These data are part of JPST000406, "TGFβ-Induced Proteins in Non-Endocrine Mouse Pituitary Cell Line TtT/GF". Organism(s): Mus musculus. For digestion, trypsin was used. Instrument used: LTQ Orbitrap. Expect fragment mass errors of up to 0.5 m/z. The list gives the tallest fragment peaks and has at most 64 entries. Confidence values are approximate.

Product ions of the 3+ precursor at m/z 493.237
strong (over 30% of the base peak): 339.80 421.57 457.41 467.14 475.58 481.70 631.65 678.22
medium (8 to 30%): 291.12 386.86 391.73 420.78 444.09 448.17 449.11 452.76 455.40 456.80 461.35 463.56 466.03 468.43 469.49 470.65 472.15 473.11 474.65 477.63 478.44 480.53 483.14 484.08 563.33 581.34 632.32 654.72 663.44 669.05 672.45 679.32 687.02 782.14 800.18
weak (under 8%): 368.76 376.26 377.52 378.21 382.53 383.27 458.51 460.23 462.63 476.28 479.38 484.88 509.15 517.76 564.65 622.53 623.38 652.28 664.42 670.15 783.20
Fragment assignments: 421.57 is y10^3, 631.65 is y10^2, 678.22 is y5, 444.09 is y3, 563.33 is y9^2 or y4-H2O, 663.44 is b11^2, 449.11 is b8^2, 679.32 is y5 iso1, 581.34 is y4, 517.76 is b9^2
Interpretation: NTHC(cam)SSLPHYQK(+6), firm, 99%
PTMs: carbamidomethylation on C4 and a heavy SILAC label on K12; Formula: C56[13C]6H94N20O20S; Calculated mass: 1476.6875 Da; Matched intensity: 27%; Cleavages seen: 5 of 11; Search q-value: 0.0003; Source protein: Matrin-3 (Matr3, Q8K310); Species: Mus musculus; Precursor neutral mass: 1476.689 Da; Residues whose order the peaks leave open: N1-T2, H3-L7, Y10-Q11